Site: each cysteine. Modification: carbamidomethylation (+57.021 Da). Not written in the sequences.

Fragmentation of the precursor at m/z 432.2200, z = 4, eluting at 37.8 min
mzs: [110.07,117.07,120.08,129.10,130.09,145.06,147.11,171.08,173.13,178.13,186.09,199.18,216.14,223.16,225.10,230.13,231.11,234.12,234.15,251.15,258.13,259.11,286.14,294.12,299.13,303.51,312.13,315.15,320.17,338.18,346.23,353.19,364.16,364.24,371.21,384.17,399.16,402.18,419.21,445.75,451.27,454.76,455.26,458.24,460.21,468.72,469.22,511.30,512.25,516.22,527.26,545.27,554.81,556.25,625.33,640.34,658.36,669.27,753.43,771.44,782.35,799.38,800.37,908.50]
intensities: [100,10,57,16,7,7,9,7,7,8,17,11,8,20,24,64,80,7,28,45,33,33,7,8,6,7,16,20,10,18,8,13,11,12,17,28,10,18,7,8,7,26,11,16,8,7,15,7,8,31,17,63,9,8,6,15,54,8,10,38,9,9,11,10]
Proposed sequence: [Gln->pyro-Glu]-QFGSNTSLHLLSSHSK
P(correct): 99%
Formula: C75H116N22O25 | Calculated monoisotopic mass: 1724.8482 Da | Precursor mass error: +1.6 ppm | Intensity explained: 70% | From protein: Transmembrane protein 200A (TMEM200A, Q86VY9) | Protein positions: 381-396 | Protein's organism: Homo sapiens | Residues the ladder does not order: Q1-F2, G3-T6
Peak annotations: 147.11 -> y1; 234.15 -> y2; 371.21 -> y3; 458.24 -> y4; 545.27 -> y5; 658.36 -> y6; 771.44 -> y7; 908.50 -> y8; 454.76 -> y8++; 303.51 -> y8+++; 511.30 -> y9++; 554.81 -> y10++; 259.11 -> b2; 527.26 -> b15+++; 129.10 -> y1-H2O; 130.09 -> y1-NH3; 216.14 -> y2-H2O; 353.19 -> y3-H2O; 640.34 -> y6-H2O; 753.43 -> y7-H2O; 445.75 -> y8-H2O++; 800.37 -> b8-H2O; 469.22 -> b9-H2O++; 231.11 -> a2; 117.07 -> int(GS-CO); 145.06 -> int(GS); 223.16 -> int(LH-CO); 225.10 -> int(SH); 251.15 -> int(LH); 294.12 -> int(SSH-H2O); 312.13 -> int(SSH); 320.17 -> int(SLH-H2O); 338.18 -> int(SLH); 364.24 -> int(LHL); 399.16 -> int(SSHS); 451.27 -> int(SLHL); 110.07 -> imm H; 120.08 -> imm F

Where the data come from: Source organism: Homo sapiens. Proteolysis: trypsin. The data were collected using HCD fragmentation.